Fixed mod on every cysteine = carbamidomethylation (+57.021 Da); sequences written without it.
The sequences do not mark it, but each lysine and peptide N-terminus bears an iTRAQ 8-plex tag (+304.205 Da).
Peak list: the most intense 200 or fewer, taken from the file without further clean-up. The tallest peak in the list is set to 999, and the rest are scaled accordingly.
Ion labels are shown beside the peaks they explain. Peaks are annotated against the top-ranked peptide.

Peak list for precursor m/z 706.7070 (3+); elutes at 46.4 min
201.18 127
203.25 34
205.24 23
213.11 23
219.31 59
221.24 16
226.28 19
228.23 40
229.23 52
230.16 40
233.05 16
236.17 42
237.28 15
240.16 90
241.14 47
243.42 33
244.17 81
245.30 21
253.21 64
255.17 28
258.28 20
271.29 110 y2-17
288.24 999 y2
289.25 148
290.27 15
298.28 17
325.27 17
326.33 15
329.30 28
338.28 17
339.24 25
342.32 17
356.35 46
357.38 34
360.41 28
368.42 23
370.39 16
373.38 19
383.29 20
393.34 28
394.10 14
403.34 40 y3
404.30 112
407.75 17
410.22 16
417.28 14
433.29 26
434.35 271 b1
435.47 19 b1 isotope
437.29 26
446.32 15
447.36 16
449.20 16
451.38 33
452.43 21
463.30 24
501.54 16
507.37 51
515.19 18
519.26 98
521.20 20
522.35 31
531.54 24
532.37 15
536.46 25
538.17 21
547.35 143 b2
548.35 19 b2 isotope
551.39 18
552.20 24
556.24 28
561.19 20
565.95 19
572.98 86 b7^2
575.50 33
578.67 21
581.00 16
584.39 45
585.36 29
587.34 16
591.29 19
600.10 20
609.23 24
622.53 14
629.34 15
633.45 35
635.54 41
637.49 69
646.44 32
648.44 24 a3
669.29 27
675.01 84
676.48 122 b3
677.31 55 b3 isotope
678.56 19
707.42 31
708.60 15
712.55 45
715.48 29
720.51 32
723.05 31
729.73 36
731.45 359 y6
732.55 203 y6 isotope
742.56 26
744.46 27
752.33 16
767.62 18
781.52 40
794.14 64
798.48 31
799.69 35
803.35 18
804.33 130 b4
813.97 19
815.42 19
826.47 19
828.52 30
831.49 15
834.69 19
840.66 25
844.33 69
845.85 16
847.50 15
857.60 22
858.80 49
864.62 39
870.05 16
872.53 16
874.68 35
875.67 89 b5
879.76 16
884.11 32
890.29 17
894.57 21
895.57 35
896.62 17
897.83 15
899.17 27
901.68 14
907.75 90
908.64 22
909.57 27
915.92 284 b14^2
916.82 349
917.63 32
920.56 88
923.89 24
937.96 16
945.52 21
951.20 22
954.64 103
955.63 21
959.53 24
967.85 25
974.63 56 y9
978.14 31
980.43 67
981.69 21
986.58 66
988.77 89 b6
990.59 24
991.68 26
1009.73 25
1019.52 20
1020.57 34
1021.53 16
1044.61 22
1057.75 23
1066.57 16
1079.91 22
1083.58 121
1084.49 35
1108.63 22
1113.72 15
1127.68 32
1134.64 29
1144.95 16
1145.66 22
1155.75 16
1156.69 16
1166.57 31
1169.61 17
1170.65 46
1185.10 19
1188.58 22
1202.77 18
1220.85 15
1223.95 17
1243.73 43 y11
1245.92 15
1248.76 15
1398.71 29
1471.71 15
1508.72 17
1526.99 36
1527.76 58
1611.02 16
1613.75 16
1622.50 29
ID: ELEQAIRGADAQEDLR [99%]
Molecular formula: C81[13C]7H148N27[15N]O32 | Calculated monoisotopic mass: 2117.1020 Da | Intensity explained: 35% | Bonds covered: 10 of 15 | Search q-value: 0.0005 | Source protein: Protein kinase C and casein kinase substrate in neurons protein 1 (Pacsin1, Q9Z0W5) | Residues: 267-282 | Measured neutral mass: 2117.099 Da

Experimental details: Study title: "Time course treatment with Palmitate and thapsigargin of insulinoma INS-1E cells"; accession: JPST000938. In terms of species, the sample is from Rattus rattus. Experimental condition: material: INS-1E insulinoma cells; strain: INS-1E. The proteins had been digested by trypsin. Instrument: LTQ Orbitrap Velos, CID. MS2 resolution: low (0.5 m/z tolerance).